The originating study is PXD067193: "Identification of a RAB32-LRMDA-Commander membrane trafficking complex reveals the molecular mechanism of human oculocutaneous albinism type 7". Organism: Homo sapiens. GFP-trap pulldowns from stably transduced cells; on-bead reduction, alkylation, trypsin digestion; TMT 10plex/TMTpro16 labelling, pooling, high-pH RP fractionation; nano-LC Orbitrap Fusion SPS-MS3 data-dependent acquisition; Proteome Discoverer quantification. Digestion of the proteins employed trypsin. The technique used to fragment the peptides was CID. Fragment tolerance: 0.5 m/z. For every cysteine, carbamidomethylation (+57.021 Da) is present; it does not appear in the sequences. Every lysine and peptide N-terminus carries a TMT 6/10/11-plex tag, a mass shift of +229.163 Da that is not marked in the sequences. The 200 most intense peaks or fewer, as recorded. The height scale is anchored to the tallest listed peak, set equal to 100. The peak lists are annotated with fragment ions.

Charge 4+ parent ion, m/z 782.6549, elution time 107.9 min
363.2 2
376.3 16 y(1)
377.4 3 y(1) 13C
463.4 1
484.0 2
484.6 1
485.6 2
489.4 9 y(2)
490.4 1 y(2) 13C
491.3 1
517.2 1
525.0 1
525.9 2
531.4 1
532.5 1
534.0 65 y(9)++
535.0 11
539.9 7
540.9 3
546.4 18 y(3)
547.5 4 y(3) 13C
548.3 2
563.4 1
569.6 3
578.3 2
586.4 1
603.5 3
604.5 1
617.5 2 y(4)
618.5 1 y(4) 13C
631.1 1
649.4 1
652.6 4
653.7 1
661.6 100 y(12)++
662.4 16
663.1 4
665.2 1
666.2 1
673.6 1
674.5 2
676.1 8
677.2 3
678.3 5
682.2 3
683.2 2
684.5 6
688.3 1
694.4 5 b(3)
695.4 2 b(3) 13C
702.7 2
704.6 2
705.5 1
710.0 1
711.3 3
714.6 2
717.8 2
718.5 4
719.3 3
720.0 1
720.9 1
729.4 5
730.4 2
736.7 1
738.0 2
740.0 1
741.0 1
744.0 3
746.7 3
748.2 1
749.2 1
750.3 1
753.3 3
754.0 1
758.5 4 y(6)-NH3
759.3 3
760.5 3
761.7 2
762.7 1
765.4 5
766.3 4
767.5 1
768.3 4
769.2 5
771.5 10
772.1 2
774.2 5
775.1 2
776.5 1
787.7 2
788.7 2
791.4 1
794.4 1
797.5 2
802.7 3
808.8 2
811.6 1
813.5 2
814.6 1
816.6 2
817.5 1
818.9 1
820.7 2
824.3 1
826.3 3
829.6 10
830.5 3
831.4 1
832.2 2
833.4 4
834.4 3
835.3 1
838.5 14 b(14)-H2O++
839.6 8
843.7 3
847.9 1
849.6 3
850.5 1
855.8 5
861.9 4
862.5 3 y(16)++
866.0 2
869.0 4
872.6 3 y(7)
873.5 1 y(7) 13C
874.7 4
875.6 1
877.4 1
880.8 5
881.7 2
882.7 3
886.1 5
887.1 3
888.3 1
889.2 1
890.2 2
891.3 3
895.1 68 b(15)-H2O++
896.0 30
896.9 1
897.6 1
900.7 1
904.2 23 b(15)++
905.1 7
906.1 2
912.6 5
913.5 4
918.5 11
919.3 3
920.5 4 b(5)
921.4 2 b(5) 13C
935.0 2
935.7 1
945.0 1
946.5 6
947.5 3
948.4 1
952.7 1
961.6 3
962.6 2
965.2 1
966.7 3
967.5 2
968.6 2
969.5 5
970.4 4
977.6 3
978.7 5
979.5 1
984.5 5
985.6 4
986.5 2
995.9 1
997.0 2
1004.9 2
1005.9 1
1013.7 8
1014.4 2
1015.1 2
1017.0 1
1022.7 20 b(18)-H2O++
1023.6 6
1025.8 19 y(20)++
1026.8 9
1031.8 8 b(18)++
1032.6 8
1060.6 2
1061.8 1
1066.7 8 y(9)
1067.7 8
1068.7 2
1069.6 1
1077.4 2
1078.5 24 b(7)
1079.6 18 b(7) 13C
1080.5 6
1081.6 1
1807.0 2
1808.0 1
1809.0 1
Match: WDYPEGTPN(deam)GGSTTLPSAPPPASAGLK, probability 90%
Modified residues: deamidation on N9
Chemical formula: C135[13C]8H217N31[15N]2O45
Monoisotopic mass: 3126.5915 Da
Matched intensity: 46%
Cleavages seen: 11 of 26
Protein: Negative regulator of P-body association (NBDY, A0A0U1RRE5)
Organism: Homo sapiens
Residues the ladder does not order: W1-Y3, P4-E5, G6-T7, P8-G11, S12-L15, P16-A18, P21-S23